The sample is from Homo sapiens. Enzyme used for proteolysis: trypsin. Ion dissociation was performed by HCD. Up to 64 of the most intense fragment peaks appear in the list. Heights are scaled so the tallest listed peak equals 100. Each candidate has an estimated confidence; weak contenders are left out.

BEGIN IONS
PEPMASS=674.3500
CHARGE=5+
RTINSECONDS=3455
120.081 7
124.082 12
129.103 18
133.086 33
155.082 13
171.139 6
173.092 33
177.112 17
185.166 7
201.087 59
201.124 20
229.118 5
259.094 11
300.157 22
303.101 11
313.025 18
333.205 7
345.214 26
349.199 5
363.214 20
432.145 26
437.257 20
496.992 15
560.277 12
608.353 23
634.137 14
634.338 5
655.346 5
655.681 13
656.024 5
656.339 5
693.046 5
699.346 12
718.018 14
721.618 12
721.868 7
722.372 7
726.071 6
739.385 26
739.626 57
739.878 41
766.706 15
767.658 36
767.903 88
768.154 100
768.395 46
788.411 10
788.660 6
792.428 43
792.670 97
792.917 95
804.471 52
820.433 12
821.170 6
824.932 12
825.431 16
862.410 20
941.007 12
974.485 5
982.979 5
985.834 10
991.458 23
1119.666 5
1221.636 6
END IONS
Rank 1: AEVIAGRMLKFSVFYRNQHKEYFDYVR via the M+1 peak 90%
Formula: C156H232N42O40S | Share of listed intensity explained: 18% | Bond coverage: 10 of 26 | Protein's organism: Homo sapiens | Neutral mass: 3366.714 Da (M+1 peak)
Fragment assignments:
  120.081 imm F
  173.092 a2
  201.087 b2
  300.157 b3
  349.199 b7²⁺
  437.257 y3
  560.277 y8²⁺
  634.137 y25⁵⁺
  634.338 y25⁵⁺ M+1
  699.346 y5
  766.706 y17³⁺
  862.410 y6
  982.979 y14²⁺
  991.458 y7